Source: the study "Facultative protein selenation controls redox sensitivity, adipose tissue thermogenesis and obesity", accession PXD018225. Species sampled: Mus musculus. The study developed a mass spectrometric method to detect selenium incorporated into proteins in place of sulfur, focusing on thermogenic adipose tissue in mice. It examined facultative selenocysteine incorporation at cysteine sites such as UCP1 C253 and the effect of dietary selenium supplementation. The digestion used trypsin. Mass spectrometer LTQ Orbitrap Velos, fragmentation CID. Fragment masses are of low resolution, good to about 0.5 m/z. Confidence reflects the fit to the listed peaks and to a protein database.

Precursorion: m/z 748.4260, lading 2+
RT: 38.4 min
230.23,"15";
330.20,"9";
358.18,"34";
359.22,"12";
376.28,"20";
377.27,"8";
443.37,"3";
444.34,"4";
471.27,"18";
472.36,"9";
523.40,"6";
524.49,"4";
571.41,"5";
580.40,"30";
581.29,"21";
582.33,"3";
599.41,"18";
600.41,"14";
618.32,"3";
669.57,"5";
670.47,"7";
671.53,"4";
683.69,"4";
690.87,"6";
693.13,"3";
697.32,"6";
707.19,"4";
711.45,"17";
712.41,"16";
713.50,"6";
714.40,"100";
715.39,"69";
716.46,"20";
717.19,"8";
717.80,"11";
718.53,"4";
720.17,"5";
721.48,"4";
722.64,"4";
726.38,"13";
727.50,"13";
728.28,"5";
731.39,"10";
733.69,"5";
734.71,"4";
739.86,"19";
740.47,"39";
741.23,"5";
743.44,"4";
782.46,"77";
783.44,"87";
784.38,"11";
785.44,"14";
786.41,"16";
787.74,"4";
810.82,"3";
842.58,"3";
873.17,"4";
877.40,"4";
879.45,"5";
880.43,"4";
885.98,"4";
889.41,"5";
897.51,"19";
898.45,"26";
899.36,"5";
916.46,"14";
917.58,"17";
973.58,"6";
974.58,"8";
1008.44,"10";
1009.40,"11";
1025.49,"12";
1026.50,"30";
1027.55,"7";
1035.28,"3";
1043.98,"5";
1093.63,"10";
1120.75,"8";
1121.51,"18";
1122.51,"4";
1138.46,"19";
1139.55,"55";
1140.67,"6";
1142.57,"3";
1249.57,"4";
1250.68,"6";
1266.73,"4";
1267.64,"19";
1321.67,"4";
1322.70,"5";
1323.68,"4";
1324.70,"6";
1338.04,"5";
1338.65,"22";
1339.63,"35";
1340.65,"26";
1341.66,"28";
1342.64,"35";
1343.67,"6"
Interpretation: [TMT6plex]-QIQDAMGFK[TMT6plex]
Estimated confidence: very strong
Other contenders: none in contention
Calculated mass: 1494.8270 Da
Error: +7.0 ppm
Cleavages seen: 8 of 8
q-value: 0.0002
Source protein: Plasminogen activator inhibitor 1 (Serpine1, P22777)
Residues: 80-88
Precursor neutral mass: 1494.837 Da
Residues whose order the peaks leave open: none
Fragment ions: {"a1": 330.20, "b1": 358.18, "y1": 376.28, "a2": 443.37, "b2": 471.27, "y2": 523.40, "a3": 571.41, "y3": 580.40, "b3": 599.41, "b4-NH3": 697.32, "y4": 711.45, "b4": 714.40, "y5": 782.46, "b5": 785.44, "y6-H2O": 879.45, "y6": 897.51, "b6-H2O": 898.45, "b6": 916.46, "b7": 973.58, "y7-NH3": 1008.44, "y7": 1025.49, "y8-NH3": 1121.51, "y8-NH3 M+1": 1122.51}